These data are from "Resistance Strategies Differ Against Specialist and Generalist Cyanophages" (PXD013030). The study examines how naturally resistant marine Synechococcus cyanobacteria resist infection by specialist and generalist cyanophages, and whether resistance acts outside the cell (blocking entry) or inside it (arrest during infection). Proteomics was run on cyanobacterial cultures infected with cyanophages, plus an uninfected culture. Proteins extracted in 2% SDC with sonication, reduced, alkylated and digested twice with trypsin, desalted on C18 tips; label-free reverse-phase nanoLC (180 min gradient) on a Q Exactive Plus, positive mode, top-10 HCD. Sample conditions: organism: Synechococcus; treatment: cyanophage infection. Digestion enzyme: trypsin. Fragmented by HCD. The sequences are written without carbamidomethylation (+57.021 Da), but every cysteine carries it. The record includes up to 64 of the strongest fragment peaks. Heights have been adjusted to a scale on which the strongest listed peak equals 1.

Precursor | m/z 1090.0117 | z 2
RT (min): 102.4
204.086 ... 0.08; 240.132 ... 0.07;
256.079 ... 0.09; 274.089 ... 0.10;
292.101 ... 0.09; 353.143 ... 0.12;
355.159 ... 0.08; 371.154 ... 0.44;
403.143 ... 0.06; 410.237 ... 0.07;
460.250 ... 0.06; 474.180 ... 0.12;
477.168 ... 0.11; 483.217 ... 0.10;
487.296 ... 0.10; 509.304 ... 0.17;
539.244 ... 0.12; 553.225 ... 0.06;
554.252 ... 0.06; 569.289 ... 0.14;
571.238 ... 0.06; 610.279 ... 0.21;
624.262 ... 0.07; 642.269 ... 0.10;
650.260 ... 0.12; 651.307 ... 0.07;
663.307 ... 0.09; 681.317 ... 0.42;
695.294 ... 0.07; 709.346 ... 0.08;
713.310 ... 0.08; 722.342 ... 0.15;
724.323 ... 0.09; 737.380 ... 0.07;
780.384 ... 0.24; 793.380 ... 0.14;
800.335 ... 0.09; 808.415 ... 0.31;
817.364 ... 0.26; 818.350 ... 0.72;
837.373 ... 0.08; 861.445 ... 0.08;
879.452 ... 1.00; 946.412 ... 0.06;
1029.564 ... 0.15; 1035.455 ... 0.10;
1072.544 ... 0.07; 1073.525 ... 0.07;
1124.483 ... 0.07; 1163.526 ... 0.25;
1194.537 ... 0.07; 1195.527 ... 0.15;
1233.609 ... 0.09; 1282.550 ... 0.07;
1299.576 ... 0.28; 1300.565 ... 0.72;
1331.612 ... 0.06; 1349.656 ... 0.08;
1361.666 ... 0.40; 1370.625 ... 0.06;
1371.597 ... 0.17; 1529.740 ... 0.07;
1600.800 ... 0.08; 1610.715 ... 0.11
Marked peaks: int(PAA) at 240.132 | int(PQE) at 355.159 | int(PGSE) at 371.154 | int(AN[Deamidated]SE) at 403.143 | int(PQEQ) at 483.217 | int(PGSEPA) at 539.244 | b6 at 569.289 | int(PAAN[Deamidated]SE) at 571.238 | y7 at 650.260 | int(PQEQPA) at 651.307 | b8 at 737.380 | y9-H2O at 800.335 | b9 at 808.415 | y9 at 818.350 | b10-H2O at 861.445 | b10 at 879.452 | y10 at 946.412 | b13 at 1233.609 | y13-H2O at 1282.550 | y13 at 1300.565 | b14 at 1361.666 | y14 at 1371.597 | b16 at 1529.740 | b17 at 1600.800 | y17 at 1610.715
Ranked matches:
1. VVPGSEPAAAPQEQPAAN[Deamidated]SEAAS (confidence 85%)
Share of listed intensity explained: 53%
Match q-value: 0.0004
Neutral mass: 2178.009 Da
Order taken from the database: V1-E6, P7-A8, P11-E13, P15-A16, N18-S23